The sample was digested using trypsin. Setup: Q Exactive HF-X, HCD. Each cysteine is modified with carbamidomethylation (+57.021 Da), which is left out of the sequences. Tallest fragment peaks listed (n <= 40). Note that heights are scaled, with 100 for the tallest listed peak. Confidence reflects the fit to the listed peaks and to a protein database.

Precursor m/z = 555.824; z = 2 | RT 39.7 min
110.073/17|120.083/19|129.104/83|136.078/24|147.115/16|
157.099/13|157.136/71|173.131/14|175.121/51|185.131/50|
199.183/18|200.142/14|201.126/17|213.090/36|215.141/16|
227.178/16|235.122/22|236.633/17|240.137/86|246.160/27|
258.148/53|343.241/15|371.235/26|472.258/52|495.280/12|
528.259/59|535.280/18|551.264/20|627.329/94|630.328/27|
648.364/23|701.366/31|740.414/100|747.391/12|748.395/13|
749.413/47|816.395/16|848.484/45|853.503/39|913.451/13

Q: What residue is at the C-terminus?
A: Arginine, written R.

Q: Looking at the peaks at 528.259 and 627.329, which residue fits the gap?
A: With a residue mass of 99.068, valine (V) matches the gap of 99.070.

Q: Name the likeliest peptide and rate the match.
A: GSLLLVTHDR
Conf.: 99%

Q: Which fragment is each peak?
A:
740.414: y6
627.329: y5
240.137: b3-H2O
528.259: y4
258.148: b3
175.121: y1
853.503: y7
371.235: b4
110.073: imm. H
343.241: a4

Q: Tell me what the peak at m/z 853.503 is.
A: The peak at m/z 853.503 is y7: the last 7 residues (LLVTHDR), charge 1+.